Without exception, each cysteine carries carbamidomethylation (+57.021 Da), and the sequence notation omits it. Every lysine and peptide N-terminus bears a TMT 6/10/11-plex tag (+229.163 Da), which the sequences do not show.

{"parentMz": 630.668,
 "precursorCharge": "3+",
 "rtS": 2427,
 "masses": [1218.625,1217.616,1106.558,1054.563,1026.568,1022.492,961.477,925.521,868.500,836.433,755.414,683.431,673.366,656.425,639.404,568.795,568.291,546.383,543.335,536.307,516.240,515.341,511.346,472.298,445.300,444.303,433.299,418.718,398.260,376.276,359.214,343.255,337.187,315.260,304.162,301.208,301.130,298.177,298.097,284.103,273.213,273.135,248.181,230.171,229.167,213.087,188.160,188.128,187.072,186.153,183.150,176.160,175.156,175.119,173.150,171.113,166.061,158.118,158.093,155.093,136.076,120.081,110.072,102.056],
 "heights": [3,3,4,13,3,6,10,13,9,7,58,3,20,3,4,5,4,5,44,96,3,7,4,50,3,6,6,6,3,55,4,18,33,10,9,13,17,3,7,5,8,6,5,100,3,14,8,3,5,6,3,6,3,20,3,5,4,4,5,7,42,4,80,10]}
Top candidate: LEAPDIGEYHCK - 99%
Formula: C78[13C]8H134N18[15N]2O25S; Theoretical neutral mass: 1888.9759 Da; Bonds covered: 10 of 11; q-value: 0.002; Species: Mus musculus; Order not shown by the fragments: P4-D5
Matched peaks:
230.171: intact tag
536.307: y2
110.072: imm(H)
755.414: b5
376.276: y1
472.298: b2
543.335: b3
136.076: imm(Y)
337.187: y3++
673.366: y3
343.255: b1
301.130: internal-YH
213.087: internal-PD
1054.563: b8
925.521: b7
315.260: a1
102.056: imm(E)
868.500: b6
298.097: internal-HC
836.433: y4
515.341: a3
444.303: a2
273.135: internal-YH-CO
1022.492: y6
418.718: y4++
187.072: internal-GE
568.795: y7++ iso1
171.113: internal-IG
568.291: y7++
1218.625: b9 iso1
1217.616: b9
1026.568: a8

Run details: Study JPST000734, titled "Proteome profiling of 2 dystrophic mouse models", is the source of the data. The sample derives from Mus musculus. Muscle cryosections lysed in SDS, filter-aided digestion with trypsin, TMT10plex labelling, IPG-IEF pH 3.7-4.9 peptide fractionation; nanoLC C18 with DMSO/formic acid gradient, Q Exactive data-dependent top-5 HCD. Conditions of this sample: strain: C57BL/6 background; material: tibialis anterior muscle; health: mixed: healthy and Duchenne muscular dystrophy models; time: 16 weeks of age; multiplexed genotypes: wild type, mdx, mdx52 (3 mice each); fraction: IEF fraction 57. Enzyme used for proteolysis: trypsin. Which instrument and fragmentation? Q Exactive and HCD.